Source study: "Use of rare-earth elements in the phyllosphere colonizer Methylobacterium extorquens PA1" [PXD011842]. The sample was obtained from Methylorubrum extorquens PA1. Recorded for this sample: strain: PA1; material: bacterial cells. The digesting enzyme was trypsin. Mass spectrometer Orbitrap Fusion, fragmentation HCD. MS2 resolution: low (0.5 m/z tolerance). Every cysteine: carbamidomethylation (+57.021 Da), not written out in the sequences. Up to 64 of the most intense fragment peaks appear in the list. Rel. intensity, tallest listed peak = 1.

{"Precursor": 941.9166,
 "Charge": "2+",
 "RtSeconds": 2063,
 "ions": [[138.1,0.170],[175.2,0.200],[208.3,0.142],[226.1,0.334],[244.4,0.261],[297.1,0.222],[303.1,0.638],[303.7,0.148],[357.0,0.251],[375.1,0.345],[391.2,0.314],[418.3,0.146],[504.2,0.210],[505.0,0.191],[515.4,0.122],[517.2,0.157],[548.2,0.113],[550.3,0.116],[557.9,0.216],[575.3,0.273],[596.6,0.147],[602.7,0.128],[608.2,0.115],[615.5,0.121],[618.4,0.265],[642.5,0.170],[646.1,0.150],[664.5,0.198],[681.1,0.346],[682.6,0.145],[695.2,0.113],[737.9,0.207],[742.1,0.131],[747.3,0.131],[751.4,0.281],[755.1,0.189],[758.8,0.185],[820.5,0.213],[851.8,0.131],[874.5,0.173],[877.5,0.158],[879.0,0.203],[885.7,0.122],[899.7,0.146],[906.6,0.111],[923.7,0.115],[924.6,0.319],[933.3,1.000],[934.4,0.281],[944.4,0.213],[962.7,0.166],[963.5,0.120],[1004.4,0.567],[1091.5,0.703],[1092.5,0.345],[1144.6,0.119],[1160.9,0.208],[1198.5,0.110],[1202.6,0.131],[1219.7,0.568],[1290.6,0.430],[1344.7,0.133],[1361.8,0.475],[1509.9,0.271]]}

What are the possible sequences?
* ENMFAAQSAGEEAEDKR, 99%

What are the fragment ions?
175.2 y1; 226.1 b2-H2O; 303.1 y2; 357.0 b3-H2O; 375.1 b3; 418.3 y3; 504.2 b4-H2O; 575.3 b5-H2O; 618.4 y5; 646.1 y12++ or b6-H2O; 664.5 b6; 681.1 y13++; 747.3 y6; 755.1 y14++; 820.5 y15++; 877.5 y16++; 1004.4 y9; 1091.5 y10; 1092.5 y10 isotope; 1202.6 y11-NH3; 1219.7 y11; 1290.6 y12; 1361.8 y13

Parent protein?
Threonine--tRNA ligase (thrS, A0A2N9AS65), residues 314 to 330.

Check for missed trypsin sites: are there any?
missed=1; after K16.

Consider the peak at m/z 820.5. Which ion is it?
m/z 820.5 represents y15++, namely the last 15 residues (MFAAQSAGEEAEDKR), charge 2+.

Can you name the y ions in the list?
y1, y2, y3, y5, y6, y9, y10, y11, y12, y13, y14, y15 and y16.